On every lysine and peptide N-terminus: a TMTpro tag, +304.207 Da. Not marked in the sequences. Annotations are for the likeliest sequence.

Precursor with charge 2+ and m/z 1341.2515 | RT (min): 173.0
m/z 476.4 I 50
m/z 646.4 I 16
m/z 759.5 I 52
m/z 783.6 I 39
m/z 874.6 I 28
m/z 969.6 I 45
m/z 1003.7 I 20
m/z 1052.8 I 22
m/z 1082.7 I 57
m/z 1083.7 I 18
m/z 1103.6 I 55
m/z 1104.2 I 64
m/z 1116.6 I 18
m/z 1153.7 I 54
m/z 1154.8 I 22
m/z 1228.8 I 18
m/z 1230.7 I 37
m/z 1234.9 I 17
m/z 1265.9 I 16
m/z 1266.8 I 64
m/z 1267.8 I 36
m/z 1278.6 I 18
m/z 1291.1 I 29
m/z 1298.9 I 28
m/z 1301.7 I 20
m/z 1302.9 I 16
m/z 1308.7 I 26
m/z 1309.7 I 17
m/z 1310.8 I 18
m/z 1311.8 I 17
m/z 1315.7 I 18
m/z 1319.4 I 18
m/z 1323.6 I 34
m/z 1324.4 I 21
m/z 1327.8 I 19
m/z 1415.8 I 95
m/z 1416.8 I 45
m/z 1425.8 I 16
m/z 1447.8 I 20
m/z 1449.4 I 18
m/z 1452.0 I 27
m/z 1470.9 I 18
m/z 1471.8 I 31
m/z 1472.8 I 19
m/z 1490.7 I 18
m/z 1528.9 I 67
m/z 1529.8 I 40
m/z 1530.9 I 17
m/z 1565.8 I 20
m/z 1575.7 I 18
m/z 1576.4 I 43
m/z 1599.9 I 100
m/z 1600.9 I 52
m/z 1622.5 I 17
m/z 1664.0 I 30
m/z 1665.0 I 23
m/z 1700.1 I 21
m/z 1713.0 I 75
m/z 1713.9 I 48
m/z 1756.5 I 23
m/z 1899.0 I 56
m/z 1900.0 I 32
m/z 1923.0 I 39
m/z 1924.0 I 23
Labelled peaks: {"646.4": "y6+", "759.5": "y7+", "874.6": "y8+", "1003.7": "y9+", "1116.6": "y10+", "1230.7": "y11+", "1415.8": "y13+", "1528.9": "y14+", "1599.9": "y15+", "1713.0": "y16+", "1899.0": "y17+", "1103.6": "y20++", "476.4": "b2+", "783.6": "b5+", "969.6": "b6+", "1082.7": "b7+", "1153.7": "b8+", "1266.8": "b9+", "1565.8": "b12+", "1923.0": "b15+", "1083.7": "b7+ isotope", "1154.8": "b8+ isotope", "1267.8": "b9+ isotope", "1416.8": "y13+ isotope", "1529.8": "y14+ isotope", "1600.9": "y15+ isotope", "1713.9": "y16+ isotope", "1900.0": "y17+ isotope", "1924.0": "b15+ isotope"}
First choice: GNPPLWLALANNLEDIASTLVR (99%)
Modifications: only the fixed ones; Chemical formula: C115[13C]7H198N30[15N]2O35; Theoretical neutral mass: 2680.4873 Da; Backbone bonds with an ion: 12 of 21; Taxon: Homo sapiens; Observed mass: 2680.488 Da

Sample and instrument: Sample origin: Homo sapiens. The sample: strain: HEK293T; material: cultured cells; extract: AHA-labelled newly synthesized proteins, streptavidin enrichment. Digestion: trypsin. Acquisition details: instrument Orbitrap Fusion Lumos, fragmentation CID. Low-resolution MS/MS; allow 0.5 m/z on fragment masses.